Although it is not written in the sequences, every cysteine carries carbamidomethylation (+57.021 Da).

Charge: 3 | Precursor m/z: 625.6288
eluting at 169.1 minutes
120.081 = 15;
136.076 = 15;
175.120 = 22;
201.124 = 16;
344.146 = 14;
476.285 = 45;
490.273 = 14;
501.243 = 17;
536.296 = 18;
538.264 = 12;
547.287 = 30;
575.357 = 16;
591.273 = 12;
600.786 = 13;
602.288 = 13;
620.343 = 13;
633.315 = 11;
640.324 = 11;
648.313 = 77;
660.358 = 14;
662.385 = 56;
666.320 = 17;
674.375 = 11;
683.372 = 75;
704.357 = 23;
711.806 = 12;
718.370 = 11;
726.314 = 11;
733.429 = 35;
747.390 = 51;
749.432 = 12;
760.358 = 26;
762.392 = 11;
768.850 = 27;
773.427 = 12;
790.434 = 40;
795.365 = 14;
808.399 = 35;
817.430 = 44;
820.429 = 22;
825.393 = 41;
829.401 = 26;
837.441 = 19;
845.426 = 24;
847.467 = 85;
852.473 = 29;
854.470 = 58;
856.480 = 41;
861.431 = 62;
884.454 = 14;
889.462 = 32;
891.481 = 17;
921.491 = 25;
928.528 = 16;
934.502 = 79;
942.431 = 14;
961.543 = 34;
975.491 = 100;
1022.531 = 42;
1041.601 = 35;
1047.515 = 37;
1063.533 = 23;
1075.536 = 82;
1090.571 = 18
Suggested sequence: DEVLWGQDANVFNPDR (fairly confident, 90%)
Precursor mass error: +2.7 ppm | Intensity explained: 11% | Cleavages seen: 5 of 15 | From protein: Cytochrome p450 superfamily protein (BN1205_100900, A0A125YN28) | Measured neutral mass: 1873.865 Da
Peak identities: 120.081 (imm(F)) | 175.120 (y1) | 344.146 (b3) | 501.243 (y4) | 648.313 (y5) | 861.431 (y7)

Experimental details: Species listed for the study: Homo sapiens and Toxoplasma gondii RH. The sample: strain: RH AP2XII-1 mAID / AP2XI-2 mAID; material: infected human foreskin fibroblast cells; genotype: AP2XII-1 and AP2XI-2 conditional double knockdown (auxin-inducible degron); treatment: indole-3-acetic acid (AP2 depletion); time: 48 h; medium: DMEM with 10% fetal bovine serum. The digestion used trypsin. Measurements were performed with Q Exactive HF as the instrument.